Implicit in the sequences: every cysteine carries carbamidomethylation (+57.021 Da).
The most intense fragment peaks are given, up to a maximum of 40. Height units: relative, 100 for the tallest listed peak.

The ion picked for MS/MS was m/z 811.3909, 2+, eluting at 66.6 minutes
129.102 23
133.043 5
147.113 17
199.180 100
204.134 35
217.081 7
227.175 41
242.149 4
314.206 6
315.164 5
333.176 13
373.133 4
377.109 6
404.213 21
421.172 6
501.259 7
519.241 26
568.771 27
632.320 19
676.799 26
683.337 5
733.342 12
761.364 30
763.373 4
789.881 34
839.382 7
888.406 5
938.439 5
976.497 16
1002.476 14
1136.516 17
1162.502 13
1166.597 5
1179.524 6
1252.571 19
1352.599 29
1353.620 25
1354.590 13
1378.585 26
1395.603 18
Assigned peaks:
m/z 147.113: y1+ +K
m/z 204.134: y2+ +G
m/z 333.176: y3+ +E
m/z 404.213: y4+ +A
m/z 519.241: y5+ +D
m/z 632.320: y6+ +I
m/z 761.364: y7+ +E
m/z 976.497: y9+ +SK
m/z 1136.516: y10+ +C
m/z 568.771: y10++
m/z 1352.599: y12+ +SE
m/z 676.799: y12++
m/z 733.342: y13++ +I
m/z 315.164: y3-H2O+
m/z 129.102: a1+
m/z 217.081: internal SE
m/z 373.133: internal DAEG
m/z 377.109: internal SEC
m/z 133.043: Imm-C(cam)
Match: (carb)-IISECSKEIDAEGK, firm, 99%
Chemical formula: C66H112N18O27S | Theoretical neutral mass: 1620.7665 Da | Bond coverage: 11 of 13

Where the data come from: Species sampled: Homo sapiens. Sample conditions: strain: LoVo. Protein cleavage by trypsin. For these spectra the fragmentation method was HCD.